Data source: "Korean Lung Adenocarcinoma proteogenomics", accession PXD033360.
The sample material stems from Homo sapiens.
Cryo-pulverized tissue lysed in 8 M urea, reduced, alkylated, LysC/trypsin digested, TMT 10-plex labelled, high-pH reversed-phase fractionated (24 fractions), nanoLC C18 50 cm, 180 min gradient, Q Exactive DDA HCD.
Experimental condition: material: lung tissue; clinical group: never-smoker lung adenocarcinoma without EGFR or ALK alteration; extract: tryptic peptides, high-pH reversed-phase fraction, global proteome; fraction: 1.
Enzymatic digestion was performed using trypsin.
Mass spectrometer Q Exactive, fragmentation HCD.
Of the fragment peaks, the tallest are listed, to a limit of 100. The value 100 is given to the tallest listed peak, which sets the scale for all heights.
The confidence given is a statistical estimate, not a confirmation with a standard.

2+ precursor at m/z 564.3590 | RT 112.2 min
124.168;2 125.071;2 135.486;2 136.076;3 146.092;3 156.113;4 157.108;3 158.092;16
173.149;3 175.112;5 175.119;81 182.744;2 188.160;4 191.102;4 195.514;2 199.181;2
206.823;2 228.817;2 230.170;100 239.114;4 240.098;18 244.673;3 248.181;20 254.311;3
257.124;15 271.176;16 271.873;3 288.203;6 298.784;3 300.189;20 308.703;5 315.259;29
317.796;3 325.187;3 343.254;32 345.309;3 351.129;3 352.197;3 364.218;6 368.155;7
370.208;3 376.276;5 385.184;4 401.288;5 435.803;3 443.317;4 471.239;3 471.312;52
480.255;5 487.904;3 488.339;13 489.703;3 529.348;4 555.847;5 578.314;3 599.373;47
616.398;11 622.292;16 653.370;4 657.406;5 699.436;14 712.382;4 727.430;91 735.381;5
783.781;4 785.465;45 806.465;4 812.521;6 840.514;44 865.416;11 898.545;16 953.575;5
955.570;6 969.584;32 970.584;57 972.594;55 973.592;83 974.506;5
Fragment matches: {"175.119": "y1 +R", "288.203": "y2 +I", "401.288": "y3 +I", "529.348": "y4 +Q", "657.406": "y5 +Q", "785.465": "y6 +Q", "343.254": "b1 +[+229.1629]-I", "471.312": "b2 +Q", "599.373": "b3 +Q", "727.430": "b4 +Q", "840.514": "b5 +I", "157.108": "y1-H2O", "158.092": "y1-NH3", "271.176": "y2-NH3", "315.259": "a1", "443.317": "a2", "699.436": "a4", "812.521": "a5", "555.847": "precursor-NH3++", "257.124": "internal-QQ", "370.208": "internal-QQI", "385.184": "internal-QQQ", "230.170": "whole tag"}
Proposed peptide: [+229.1629]-IQQQIIR (prob. 95%)
Mass error: +0.8 ppm; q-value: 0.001; Order not shown by the fragments: none